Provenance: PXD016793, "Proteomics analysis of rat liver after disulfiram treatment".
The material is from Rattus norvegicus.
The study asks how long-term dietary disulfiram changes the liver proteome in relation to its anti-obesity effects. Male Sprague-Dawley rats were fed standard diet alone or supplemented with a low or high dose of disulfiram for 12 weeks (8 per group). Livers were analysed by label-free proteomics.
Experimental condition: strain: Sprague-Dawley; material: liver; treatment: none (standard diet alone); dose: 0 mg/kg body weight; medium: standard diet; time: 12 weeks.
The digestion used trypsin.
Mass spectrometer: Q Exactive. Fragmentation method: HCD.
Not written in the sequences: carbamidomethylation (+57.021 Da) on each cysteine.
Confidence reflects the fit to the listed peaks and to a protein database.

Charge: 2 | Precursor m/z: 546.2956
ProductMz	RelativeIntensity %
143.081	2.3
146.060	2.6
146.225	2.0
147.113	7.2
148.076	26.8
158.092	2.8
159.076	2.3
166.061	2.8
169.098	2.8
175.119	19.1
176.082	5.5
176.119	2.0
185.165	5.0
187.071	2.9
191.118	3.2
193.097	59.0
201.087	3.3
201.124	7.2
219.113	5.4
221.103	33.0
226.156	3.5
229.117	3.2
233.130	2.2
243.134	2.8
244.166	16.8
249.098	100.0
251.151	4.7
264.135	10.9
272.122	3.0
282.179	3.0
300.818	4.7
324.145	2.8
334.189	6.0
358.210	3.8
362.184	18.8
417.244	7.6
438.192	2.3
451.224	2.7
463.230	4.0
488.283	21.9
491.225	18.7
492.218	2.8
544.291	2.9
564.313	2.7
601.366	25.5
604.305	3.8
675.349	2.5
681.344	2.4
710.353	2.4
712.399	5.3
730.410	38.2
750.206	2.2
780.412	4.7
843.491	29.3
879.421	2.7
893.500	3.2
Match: (pyro)-QHIELALER, 0.99
Theoretical neutral mass: 1090.5771 Da; Mass error: -0.4 ppm; Share of listed intensity explained: 60%; Bond coverage: 6 of 8; Source protein: MICOS complex subunit Mic60 (Immt, Q3KR86); Position in protein: 380-388; Measured neutral mass: 1090.577 Da
Peak identities: 158.092 (y1-NH3), 175.119 (y1), 221.103 (a2), 243.134 (int. IE), 249.098 (b2), 251.151 (int. HI), 334.189 (a3), 362.184 (b3), 417.244 (y3), 463.230 (a4), 488.283 (y4), 491.225 (b4), 601.366 (y5), 604.305 (b5), 675.349 (b6), 712.399 (y6-H2O), 730.410 (y6), 843.491 (y7)